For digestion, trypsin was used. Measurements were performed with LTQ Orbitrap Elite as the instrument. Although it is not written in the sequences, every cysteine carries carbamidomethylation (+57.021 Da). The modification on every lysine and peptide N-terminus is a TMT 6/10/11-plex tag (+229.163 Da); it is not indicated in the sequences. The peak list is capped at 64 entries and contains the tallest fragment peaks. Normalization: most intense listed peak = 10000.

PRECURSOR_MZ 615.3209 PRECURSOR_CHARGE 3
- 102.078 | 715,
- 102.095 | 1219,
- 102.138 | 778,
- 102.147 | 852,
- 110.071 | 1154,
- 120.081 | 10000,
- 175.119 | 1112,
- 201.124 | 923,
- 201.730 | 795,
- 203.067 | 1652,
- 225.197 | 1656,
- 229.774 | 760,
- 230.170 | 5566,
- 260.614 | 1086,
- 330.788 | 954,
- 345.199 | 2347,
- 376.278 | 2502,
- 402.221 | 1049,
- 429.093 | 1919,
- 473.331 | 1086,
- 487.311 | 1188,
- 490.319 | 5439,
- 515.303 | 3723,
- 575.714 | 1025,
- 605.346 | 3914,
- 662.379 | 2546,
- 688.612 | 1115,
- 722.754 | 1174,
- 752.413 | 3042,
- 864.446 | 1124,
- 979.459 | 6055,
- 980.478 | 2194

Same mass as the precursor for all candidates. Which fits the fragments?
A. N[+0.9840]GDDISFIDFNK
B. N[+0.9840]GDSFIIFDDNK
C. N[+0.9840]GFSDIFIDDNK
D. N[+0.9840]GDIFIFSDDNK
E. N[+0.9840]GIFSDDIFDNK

N[+0.9840]GIFSDDIFDNK, listed as E.

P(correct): 0.99
Fragment assignments: immonium F 120.081; b7 979.459; cleaved tag 230.170; y2 490.319; y3 605.346; b3 515.303; y4 752.413; b4 662.379; y1 376.278; b1 345.199; SD internal 203.067; a3 487.311; b6 864.446; b2 402.221